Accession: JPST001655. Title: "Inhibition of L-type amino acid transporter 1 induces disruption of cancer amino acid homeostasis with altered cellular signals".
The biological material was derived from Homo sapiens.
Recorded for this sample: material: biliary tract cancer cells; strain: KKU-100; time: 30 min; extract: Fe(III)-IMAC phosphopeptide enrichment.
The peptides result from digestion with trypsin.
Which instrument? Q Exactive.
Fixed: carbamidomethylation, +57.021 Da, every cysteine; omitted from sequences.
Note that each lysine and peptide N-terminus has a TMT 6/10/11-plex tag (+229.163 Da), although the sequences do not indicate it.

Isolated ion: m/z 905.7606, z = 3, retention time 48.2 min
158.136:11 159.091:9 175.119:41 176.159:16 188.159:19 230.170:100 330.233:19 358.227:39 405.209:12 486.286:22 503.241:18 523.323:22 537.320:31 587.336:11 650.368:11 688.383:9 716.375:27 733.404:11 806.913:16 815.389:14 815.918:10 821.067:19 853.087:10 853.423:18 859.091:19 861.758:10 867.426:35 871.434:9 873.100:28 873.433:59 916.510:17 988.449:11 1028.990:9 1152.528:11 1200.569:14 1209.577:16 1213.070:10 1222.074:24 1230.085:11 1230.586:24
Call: QQTEKPES[Phospho]EDEWERTER 99%
Molecular formula: C105[13C]8H178N29[15N]2O44P
Calculated monoisotopic mass: 2714.2591 Da
Source protein: Pre-mRNA-splicing factor ATP-dependent RNA helicase DHX16 (DHX16, O60231)
Residues: 153-169
Species: Homo sapiens
Observed mass: 2714.260 Da
Peak identities:
cleaved tag 230.170
prec-H3PO4+++ M+1 873.433
y1 175.119
b1 358.227
b5++ 537.320
prec-H3PO4+++ 873.100
b4 716.375
b2 486.286
a1 330.233
y7++ 503.241
b10-H3PO4++ 806.913
y3 405.209
b3 587.336
b7++ 650.368
y7-NH3 988.449
a4 688.383
b11-H3PO4++ 871.434
imm(W) 159.091
b13-H3PO4++ 1028.990